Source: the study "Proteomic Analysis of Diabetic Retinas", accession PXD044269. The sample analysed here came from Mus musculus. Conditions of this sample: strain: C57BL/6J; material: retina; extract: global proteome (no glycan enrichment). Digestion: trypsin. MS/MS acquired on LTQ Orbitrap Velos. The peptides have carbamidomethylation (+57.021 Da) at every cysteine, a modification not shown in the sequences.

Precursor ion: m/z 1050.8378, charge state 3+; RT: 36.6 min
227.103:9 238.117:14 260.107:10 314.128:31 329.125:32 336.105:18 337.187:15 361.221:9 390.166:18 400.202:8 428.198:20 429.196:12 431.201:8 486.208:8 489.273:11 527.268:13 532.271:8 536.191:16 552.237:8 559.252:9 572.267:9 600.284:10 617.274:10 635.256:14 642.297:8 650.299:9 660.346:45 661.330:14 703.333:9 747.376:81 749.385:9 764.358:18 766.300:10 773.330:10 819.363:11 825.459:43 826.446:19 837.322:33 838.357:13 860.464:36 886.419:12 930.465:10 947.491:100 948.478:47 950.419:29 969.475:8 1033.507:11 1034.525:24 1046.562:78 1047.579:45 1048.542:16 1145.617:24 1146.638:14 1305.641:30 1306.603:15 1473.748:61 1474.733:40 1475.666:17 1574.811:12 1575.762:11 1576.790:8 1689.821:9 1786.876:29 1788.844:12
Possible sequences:
- MGM(ox)EAVMALLEATPDTPACVVSLSGNQSVR (moderate)
- M(ox)GMEAVMALLEATPDTPACVVSLSGNQSVR (very low)
Source protein: ATP-dependent 6-phosphofructokinase, liver type (Pfkl, P12382) | Location: 316-345 | Measured neutral mass: 3149.492 Da
Interpreted peaks (top candidate): int. CV at 260.107; b3 at 336.105; y3 at 361.221; int. PACV at 428.198; y4 at 489.273; int. PACVV at 527.268; b5 at 536.191; b6 at 635.256; y6 at 660.346; y7 at 747.376; b7 at 766.300; b8-CH4SO at 773.330; b8 at 837.322; y8 at 860.464; b9-CH4SO at 886.419; y9-NH3 at 930.465; y9 at 947.491; b9 at 950.419; y10 at 1046.562; y11 at 1145.617; y12 at 1305.641; y14 at 1473.748; y15 at 1574.811; precursor 2+ at 1575.762; y16 at 1689.821; y17 at 1786.876